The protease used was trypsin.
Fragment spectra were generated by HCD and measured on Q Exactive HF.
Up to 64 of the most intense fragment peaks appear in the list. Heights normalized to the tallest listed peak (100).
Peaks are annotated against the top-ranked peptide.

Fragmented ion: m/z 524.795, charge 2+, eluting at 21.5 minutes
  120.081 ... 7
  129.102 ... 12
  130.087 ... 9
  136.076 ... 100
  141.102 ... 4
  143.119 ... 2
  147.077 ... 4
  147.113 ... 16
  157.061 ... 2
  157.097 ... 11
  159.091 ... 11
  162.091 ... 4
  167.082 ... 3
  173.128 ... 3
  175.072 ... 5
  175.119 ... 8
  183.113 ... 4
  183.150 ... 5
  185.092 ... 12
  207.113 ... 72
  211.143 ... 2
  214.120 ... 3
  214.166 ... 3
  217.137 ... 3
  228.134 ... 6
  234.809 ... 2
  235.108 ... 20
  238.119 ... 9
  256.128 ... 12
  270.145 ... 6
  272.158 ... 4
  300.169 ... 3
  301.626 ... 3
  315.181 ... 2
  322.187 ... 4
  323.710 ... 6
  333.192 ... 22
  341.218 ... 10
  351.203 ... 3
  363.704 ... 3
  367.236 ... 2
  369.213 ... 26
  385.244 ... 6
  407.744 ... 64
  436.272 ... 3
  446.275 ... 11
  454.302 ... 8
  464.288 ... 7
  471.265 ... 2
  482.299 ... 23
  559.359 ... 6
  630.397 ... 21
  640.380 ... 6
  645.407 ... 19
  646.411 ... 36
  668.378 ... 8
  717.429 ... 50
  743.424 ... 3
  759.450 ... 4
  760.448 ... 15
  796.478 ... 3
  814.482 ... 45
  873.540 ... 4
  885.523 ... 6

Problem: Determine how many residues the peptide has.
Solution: Length: 9 residues.

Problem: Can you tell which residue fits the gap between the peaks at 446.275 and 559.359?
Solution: The spacing of 113.084 matches leucine or isoleucine (L/I), whose residue mass is 113.084.

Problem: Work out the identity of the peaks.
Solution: 129.102 -> y1-H2O, 130.087 -> y1-NH3, 136.076 -> immonium Y, 147.113 -> y1, 157.097 -> int. PS-CO, 159.091 -> immonium W, 167.082 -> int. PS-H2O, 185.092 -> int. PS, 207.113 -> a2, 235.108 -> b2, 238.119 -> int. APS-H2O, 256.128 -> int. APS, 272.158 -> int. SAL, 300.169 -> int. LW, 315.181 -> y2-H2O, 333.192 -> y2, 369.213 -> int. PSAL, 385.244 -> int. SALL, 407.744 -> y7^2, 446.275 -> y3, 482.299 -> int. PSALL, 559.359 -> y4, 630.397 -> y5, 668.378 -> int. PSALLW, 717.429 -> y6, 796.478 -> y7-H2O, 814.482 -> y7, 885.523 -> y8

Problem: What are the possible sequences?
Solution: {"YAPSALLWK": "high"}

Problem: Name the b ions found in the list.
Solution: b2.